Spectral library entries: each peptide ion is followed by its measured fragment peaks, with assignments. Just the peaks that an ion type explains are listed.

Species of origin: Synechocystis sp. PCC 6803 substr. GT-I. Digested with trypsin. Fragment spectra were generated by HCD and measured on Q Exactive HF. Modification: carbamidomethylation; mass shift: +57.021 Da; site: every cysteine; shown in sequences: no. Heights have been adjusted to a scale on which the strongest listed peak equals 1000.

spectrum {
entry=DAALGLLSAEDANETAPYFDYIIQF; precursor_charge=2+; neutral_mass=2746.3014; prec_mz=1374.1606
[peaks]
242.150 : 662 = internal ALG
258.109 : 160 = b3
276.134 : 714 = y2-H2O
277.118 : 553 = y2-NH3
294.145 : 501 = y2
355.234 : 88 = internal IIQ
392.181 : 134 = internal DYI
407.229 : 245 = y3
408.192 : 168 = internal PYF
426.166 : 125 = internal YFD
428.214 : 305 = b5
513.303 : 138 = a6
523.219 : 1000 = internal PYFD
523.289 : 85 = b6-H2O
539.252 : 88 = internal FDYI
541.298 : 506 = b6
654.383 : 343 = b7
686.281 : 491 = internal PYFDY
723.406 : 94 = b8-H2O
741.412 : 163 = b8
794.441 : 112 = b9-H2O
799.365 : 680 = internal PYFDYI
812.452 : 106 = b9
941.499 : 124 = b10
1056.520 : 89 = b11
1127.553 : 134 = b12
1205.592 : 301 = y9
1276.629 : 77 = y10
1370.650 : 210 = b14
1453.679 : 118 = b15-H2O
1471.686 : 91 = b15
1506.721 : 109 = y12
1524.715 : 245 = b16-H2O
1542.725 : 170 = b16
}
Confidence: high, 99%

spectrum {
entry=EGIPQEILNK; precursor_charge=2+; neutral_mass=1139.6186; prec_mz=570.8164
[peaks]
84.045 : 37 = immonium E-H2O
84.081 : 35 = immonium K-NH3
86.097 : 918 = immonium L/I
101.071 : 61 = immonium Q
102.056 : 21 = a1
129.102 : 118 = y1-H2O
130.086 : 31 = y1-NH3
147.113 : 81 = y1
159.077 : 20 = a2
169.061 : 123 = b2-H2O
187.072 : 426 = b2
198.124 : 30 = internal PQ-CO
226.119 : 201 = internal PQ
244.129 : 34 = y2-NH3
261.156 : 115 = y2
272.160 : 49 = a3
282.145 : 20 = b3-H2O
300.156 : 52 = b3
355.161 : 180 = internal PQE
374.240 : 103 = y3
412.237 : 19 = y7-H2O²⁺
412.729 : 112 = y7-NH3²⁺
421.243 : 1000 = y7²⁺
468.246 : 184 = internal IPQE
477.786 : 16 = y8²⁺
487.324 : 68 = y4
581.329 : 107 = internal PQEIL
598.357 : 16 = y5-H2O
616.367 : 151 = y5
636.301 : 14 = b6-H2O
695.375 : 40 = internal PQEILN
726.416 : 17 = y6-H2O
727.399 : 32 = y6-NH3
744.426 : 99 = y6
823.467 : 18 = y7-H2O
824.459 : 31 = y7-NH3
841.478 : 739 = y7
}
Confidence: high, 99%

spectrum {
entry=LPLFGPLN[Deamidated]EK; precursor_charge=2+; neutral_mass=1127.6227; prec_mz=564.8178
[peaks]
84.045 : 58 = immonium E-H2O
84.081 : 81 = immonium K-NH3
86.097 : 1000 = immonium L/I
120.081 : 102 = immonium F
129.102 : 119 = y1-H2O
130.086 : 93 = y1-NH3
147.113 : 196 = y1
155.082 : 103 = internal GP
183.149 : 725 = a2
211.144 : 748 = b2
233.165 : 85 = internal LF-CO
258.145 : 196 = y2-H2O
261.160 : 70 = internal LF
276.156 : 350 = y2
302.151 : 45 = internal FGP
324.228 : 113 = b3
326.172 : 46 = internal PLN[Deamidated]
358.213 : 105 = internal PLF
383.193 : 72 = internal GPLN[Deamidated]
391.183 : 174 = y3
415.234 : 63 = internal PLFG
443.302 : 46 = a4
471.298 : 44 = b4
508.277 : 470 = y9²⁺
601.320 : 107 = y5
640.334 : 48 = y6-H2O
658.342 : 372 = y6
805.410 : 620 = y7
918.494 : 303 = y8
1015.546 : 117 = y9
}
Confidence: high, 99%

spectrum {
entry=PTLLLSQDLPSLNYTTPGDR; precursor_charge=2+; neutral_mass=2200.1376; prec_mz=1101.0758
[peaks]
175.119 : 95 = y1
181.097 : 96 = b2-H2O
183.149 : 71 = internal LP-CO
199.108 : 88 = b2
211.144 : 152 = internal LP
227.175 : 42 = internal LL
294.181 : 202 = b3-H2O
312.192 : 284 = b3
397.281 : 147 = a4
407.265 : 48 = b4-H2O
425.276 : 358 = b4
444.220 : 341 = y4
510.366 : 81 = a5
520.349 : 60 = b5-H2O
538.361 : 134 = b5
545.268 : 101 = y5
625.394 : 55 = b6
646.315 : 79 = y6
809.381 : 72 = y7
850.467 : 50 = b8-H2O
868.479 : 208 = b8
923.423 : 111 = y8
963.550 : 55 = b9-H2O
981.564 : 97 = b9
1123.536 : 65 = y10
1220.591 : 1000 = y11
1333.676 : 266 = y12
1448.703 : 248 = y13
1559.738 : 66 = y14-NH3
1576.762 : 162 = y14
1663.794 : 512 = y15
1776.879 : 256 = y16
1889.969 : 67 = y17
}
Confidence: high, 99%